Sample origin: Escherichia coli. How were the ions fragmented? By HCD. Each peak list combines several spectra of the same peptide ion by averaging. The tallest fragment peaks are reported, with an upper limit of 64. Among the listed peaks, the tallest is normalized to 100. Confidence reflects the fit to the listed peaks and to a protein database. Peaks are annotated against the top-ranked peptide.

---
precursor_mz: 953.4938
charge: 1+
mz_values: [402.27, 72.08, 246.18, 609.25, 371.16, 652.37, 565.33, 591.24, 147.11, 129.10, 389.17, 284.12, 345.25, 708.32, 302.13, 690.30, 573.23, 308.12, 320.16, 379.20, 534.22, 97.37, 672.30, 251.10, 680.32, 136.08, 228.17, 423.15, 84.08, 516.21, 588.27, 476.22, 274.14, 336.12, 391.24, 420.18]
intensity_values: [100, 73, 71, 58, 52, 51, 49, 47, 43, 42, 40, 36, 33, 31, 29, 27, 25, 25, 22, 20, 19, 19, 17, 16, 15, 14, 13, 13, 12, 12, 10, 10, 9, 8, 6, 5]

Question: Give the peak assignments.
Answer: 72.08: V immonium; 84.08: K-NH3 immonium; 129.10: y_1-H2O; 136.08: Y immonium; 147.11: y_1; 228.17: y_2-H2O; 246.18: y_2; 251.10: internal SY; 274.14: a_3; 302.13: b_3; 308.12: internal SYG; 320.16: internal YGV; 345.25: y_3; 371.16: b_4-H2O; 389.17: b_4; 402.27: y_4; 534.22: b_5-H2O; 565.33: y_5; 591.24: b_6-H2O; 609.25: b_6; 652.37: y_6; 680.32: a_7; 690.30: b_7-H2O; 708.32: b_7

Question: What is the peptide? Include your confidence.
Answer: DSVSYGVVK
Confidence: 0.99

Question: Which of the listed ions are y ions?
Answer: y1, y2, y3, y4, y5 and y6.

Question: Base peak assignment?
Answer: m/z 402.27 is y_4: the last 4 residues (GVVK), charge 1+.

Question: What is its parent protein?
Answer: Fructose-bisphosphate aldolase class 2 (fbaA, P0AB71), residues 277 to 285.

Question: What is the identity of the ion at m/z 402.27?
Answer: The peak at m/z 402.27 is the ion y_4, which here means the last 4 residues (GVVK), charge 1+.